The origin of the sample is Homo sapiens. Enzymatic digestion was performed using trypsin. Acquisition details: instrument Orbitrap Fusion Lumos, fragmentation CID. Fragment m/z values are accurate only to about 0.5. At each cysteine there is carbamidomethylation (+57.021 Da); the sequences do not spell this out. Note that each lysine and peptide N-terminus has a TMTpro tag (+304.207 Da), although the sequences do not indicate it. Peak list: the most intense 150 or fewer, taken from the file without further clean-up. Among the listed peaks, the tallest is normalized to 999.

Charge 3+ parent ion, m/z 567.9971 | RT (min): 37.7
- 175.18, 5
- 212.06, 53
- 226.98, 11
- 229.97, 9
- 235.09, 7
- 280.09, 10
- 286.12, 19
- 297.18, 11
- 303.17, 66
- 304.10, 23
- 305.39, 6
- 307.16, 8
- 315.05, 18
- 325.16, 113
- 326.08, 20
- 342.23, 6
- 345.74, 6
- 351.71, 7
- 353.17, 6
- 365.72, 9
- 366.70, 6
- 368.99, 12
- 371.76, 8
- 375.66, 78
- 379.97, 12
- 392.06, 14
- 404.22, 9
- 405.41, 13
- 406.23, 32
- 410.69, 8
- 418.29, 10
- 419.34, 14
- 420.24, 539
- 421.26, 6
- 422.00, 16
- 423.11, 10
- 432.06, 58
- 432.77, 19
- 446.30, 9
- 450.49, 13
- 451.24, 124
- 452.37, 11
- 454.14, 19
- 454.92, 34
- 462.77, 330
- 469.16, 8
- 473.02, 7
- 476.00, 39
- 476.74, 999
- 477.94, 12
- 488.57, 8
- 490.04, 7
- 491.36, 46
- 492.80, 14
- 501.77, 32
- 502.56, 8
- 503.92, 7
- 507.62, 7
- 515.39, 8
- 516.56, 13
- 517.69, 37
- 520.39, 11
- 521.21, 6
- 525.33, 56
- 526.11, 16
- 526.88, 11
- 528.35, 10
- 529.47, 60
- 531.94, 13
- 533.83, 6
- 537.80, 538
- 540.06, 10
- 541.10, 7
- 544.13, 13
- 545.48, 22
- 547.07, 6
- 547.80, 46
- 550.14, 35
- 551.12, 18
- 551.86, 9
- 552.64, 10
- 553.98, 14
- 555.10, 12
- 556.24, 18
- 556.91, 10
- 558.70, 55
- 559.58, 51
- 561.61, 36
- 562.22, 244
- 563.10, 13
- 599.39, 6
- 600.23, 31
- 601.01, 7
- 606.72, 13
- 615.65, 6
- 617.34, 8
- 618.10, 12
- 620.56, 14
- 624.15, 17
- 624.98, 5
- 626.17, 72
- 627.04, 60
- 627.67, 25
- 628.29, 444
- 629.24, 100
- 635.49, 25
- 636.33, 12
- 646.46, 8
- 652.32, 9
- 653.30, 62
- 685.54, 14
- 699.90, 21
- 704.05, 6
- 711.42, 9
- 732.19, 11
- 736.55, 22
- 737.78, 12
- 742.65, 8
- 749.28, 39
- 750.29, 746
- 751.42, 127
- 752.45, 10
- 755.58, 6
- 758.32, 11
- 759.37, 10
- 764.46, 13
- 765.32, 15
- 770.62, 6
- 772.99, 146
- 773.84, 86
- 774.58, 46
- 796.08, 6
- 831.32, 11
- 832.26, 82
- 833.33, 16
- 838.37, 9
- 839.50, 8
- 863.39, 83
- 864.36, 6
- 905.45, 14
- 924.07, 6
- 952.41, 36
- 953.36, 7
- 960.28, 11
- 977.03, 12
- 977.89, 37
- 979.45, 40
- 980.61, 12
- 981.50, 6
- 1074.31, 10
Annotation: 451.24 y1+, 653.30 y3+, 750.29 y4+, 375.66 y4++, 863.39 y5+, 537.80 y7++, 491.36 b2+, 628.29 b3+, 420.24 b5++, 952.41 b6+, 476.74 b6++, 525.33 b7++, 626.17 b9++, 600.23 a3+, 562.22 prec-H2O+++, 452.37 y1+ 13C, 629.24 b3+ 13C, 751.42 y4+ 13C, 864.36 y5+ 13C, 953.36 b6+ 13C
Assignment: SVHPNLPSDK
How sure: 99%
Other candidates: n/a
Modifications: only the fixed ones; Elemental formula: C63[13C]14H126N16[15N]4O22; Calculated mass: 1700.9707 Da; Error: -0.7 ppm; Matched intensity: 61%; Organism: Homo sapiens